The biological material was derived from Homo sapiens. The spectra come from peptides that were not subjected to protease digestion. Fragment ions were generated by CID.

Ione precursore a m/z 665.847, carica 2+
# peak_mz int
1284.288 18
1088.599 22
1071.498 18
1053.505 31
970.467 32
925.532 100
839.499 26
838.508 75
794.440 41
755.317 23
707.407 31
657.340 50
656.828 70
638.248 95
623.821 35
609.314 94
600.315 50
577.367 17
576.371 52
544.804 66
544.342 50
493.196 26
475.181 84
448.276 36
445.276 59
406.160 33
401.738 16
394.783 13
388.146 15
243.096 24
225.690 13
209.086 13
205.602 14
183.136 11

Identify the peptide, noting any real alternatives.
[Acetyl]-AEYSYVKSTKL, probability 99%

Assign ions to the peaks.
b2: 243.096
b3-H2O: 388.146
b3: 406.160
internal KSTK: 445.276
y4: 448.276
b4-H2O: 475.181
b4: 493.196
y9++: 544.804
y5: 576.371
y10-H2O++: 600.315
y10++: 609.314
b5-H2O: 638.248
precursor-NH3++: 657.340
b6: 755.317
y7: 838.508
y8: 925.532
b8: 970.467
b9-H2O: 1053.505
b9: 1071.498
y9: 1088.599